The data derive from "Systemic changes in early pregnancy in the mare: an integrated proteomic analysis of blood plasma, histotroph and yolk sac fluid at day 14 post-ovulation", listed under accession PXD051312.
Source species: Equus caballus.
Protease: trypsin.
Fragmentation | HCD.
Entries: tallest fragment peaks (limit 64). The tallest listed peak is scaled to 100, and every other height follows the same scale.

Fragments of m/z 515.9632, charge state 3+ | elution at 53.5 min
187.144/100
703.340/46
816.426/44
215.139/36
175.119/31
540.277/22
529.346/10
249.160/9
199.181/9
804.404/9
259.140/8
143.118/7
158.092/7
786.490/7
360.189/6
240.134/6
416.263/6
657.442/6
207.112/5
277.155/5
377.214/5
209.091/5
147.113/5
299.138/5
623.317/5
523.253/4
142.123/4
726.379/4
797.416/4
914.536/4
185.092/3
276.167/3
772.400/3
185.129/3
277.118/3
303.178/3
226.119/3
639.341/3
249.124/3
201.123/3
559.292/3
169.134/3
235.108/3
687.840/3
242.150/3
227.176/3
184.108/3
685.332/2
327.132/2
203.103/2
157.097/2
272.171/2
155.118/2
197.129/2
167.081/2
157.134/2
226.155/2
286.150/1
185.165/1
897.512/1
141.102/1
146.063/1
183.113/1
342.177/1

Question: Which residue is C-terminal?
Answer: R, arginine.

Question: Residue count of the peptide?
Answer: It contains 12 residues.

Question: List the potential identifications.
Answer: NKEFLQEKLLQR [secure]

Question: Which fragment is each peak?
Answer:
- y1, 175.119
- y4, 529.346
- y1-NH3, 158.092
- y6, 786.490
- y3, 416.263
- y5, 657.442
- y7, 914.536
- y2, 303.178
- b2-NH3, 226.119
- y2-NH3, 286.150
- y7-NH3, 897.512

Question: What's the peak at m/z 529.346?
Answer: Ion y4 is the peak at m/z 529.346: the last 4 residues (LLQR), charge 1+.

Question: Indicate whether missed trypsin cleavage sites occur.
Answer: Missed sites: 2, after K2 and K8.

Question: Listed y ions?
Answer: y1, y2, y3, y4, y5, y6 and y7.

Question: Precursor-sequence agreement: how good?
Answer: Calculation gives m/z 515.9631, hence an error of +0.2 ppm.